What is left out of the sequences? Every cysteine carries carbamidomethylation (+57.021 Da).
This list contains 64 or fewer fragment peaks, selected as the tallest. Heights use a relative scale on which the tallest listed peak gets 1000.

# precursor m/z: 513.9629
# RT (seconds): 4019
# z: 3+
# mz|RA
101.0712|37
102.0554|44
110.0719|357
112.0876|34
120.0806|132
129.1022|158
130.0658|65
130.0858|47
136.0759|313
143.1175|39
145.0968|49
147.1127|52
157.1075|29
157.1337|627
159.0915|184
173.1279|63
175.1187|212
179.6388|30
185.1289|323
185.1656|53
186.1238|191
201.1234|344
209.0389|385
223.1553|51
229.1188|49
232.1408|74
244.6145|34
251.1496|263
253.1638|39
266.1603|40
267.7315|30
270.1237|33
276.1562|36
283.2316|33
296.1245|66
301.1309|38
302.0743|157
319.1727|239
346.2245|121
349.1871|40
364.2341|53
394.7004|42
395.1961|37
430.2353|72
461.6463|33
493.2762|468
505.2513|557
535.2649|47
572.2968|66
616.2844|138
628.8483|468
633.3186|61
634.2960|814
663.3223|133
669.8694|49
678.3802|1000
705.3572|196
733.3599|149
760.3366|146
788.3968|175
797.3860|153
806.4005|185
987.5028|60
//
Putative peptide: ALVIRPVQQWSSR
Confidence: high
Modified residues: none | Molecular formula: C69H114N22O18 | Calculated monoisotopic mass: 1538.8681 Da | Precursor error: -0.8 ppm | Matched intensity: 32% | Bonds covered: 8 of 12 | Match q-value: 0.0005
Annotation:
| m/z | ion |
|---|---|
| 101.0712 | imm Q |
| 112.0876 | imm R-NH3 |
| 157.1075 | y1-H2O |
| 157.1337 | a2 |
| 159.0915 | imm W |
| 175.1187 | y1 |
| 185.1289 | b2 |
| 349.1871 | y3 |
| 535.2649 | y4 |
| 572.2968 | y9^2+ |
| 628.8483 | y10^2+ |
| 663.3223 | y5 |
| 669.8694 | y11-NH3^2+ |
| 678.3802 | y11^2+ |
| 987.5028 | y8 |
Probable co-eluting peptide: HLLEPDTVEWSGR (3+, m/z 513.59): y2 232.1408, b2 251.1496, y3 319.1727, b3 364.2341, b4 493.2762, y4 505.2513, y5 634.2960, b6 705.3572, y6 733.3599, b7 806.4005

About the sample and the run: Organism(s): Arabidopsis thaliana. Proteolysis: trypsin. Recorded with HCD fragmentation (instrument: Q Exactive HF).